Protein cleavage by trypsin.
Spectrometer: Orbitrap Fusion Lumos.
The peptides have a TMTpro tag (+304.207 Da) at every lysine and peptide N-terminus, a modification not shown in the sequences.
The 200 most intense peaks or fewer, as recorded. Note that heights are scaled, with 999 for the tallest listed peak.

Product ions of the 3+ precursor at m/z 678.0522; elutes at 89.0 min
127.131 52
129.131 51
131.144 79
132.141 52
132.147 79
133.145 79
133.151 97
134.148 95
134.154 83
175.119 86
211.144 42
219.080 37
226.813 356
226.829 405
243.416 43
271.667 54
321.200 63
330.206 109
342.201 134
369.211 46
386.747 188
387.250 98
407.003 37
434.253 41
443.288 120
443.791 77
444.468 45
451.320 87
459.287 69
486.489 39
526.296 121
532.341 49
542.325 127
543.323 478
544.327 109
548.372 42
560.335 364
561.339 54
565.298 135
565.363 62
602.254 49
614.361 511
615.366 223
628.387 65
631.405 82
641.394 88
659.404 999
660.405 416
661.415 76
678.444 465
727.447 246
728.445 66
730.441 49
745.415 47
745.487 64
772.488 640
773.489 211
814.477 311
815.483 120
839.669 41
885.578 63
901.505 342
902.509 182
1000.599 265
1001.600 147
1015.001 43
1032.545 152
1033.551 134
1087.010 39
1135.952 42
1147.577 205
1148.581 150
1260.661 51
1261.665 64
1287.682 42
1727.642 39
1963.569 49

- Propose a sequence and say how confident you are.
  #1 PGTVLIDMSSIAPLASR [secure, 99%]

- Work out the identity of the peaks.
  659.404 = b(4), 772.488 = b(5), 614.361 = y(6), 543.323 = y(5), 660.405 = b(4) isotope, 560.335 = b(3), 901.505 = y(9), 814.477 = y(8), 1000.599 = b(7), 727.447 = y(7), 615.366 = y(6) isotope, 773.489 = b(5) isotope, 1147.577 = y(11), 902.509 = y(9) isotope, 1032.545 = y(10), 1148.581 = y(11) isotope, 1001.600 = b(7) isotope, 1033.551 = y(10) isotope, 342.201 = internal LID, 542.325 = b(3)-H2O, 526.296 = y(5)-NH3, 815.483 = y(8) isotope, 544.327 = y(5) isotope, 133.151 = reporter, 134.148 = reporter, 641.394 = b(4)-H2O, 175.119 = y(1), 134.154 = reporter, 631.405 = a(4), 132.147 = reporter, 131.144 = reporter, 133.145 = reporter, 459.287 = b(2), 728.445 = y(7) isotope, 1261.665 = y(12) isotope, 885.578 = b(6), 561.339 = b(3) isotope, 127.131 = reporter, 132.141 = reporter, 129.131 = reporter, 1260.661 = y(12), 532.341 = a(3), 369.211 = internal SIAP, 211.144 = internal PL, 1287.682 = b(10)-H2O, 219.080 = internal MS

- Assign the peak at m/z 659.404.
  The annotation at m/z 659.404 is b(4), which stands for the first 4 residues (PGTV), charge 1+.

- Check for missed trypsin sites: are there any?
  No.

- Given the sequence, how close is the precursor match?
  Referenced to the computed m/z of 678.0526, the error is -0.6 ppm.